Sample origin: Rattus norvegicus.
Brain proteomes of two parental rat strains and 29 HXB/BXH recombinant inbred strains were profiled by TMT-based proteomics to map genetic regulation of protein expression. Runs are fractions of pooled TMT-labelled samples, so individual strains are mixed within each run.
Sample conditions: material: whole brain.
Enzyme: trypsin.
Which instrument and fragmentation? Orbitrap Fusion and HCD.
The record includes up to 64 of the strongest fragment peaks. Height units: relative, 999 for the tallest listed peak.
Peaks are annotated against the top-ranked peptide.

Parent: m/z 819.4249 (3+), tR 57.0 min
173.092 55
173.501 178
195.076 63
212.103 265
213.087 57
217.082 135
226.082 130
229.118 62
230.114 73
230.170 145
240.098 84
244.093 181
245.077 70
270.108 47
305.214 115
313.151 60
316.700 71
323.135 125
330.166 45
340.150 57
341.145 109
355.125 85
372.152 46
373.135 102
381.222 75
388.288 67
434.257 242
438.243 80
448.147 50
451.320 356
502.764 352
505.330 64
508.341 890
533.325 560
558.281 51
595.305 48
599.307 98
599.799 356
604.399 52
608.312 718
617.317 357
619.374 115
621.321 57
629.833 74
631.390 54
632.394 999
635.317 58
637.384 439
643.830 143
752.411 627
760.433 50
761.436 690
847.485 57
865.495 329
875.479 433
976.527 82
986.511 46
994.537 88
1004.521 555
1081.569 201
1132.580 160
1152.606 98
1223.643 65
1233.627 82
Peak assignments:
y1 451.320
y2 508.341
y3 637.384
y4 752.411
y5 865.495
y6 994.537
y7 1081.569
y8 1152.606
y9 1223.643
b1 434.257
b2 533.325
b3 632.394
b4 761.436
b5 875.479
b6 1004.521
b7 1132.580
b8 1233.627
y3-H2O 619.374
y5-H2O 847.485
y6-H2O 976.527
b6-H2O 986.511
a2 505.330
a3 604.399
TA internal 173.092
QT-H2O internal 212.103
SE internal 217.082
EN-H2O internal 226.082
VE internal 229.118
QT internal 230.114
EN internal 244.093
DE internal 245.077
SEL internal 330.166
ENE-H2O internal 355.125
NEQ internal 372.152
ENE internal 373.135
intact tag 305.214
Putative peptide: [+304.2071]-EVVENEQTAASELDEGK[+304.2071] (99%)
Mods: a TMTpro tag on the N-terminus and a TMTpro tag on K17
Calculated monoisotopic mass: 2455.2575 Da
Precursor mass error: -1.9 ppm
Backbone bonds with an ion: 16 of 16
Taxon: Rattus norvegicus
Neutral mass: 2455.253 Da
Residues whose order the peaks leave open: none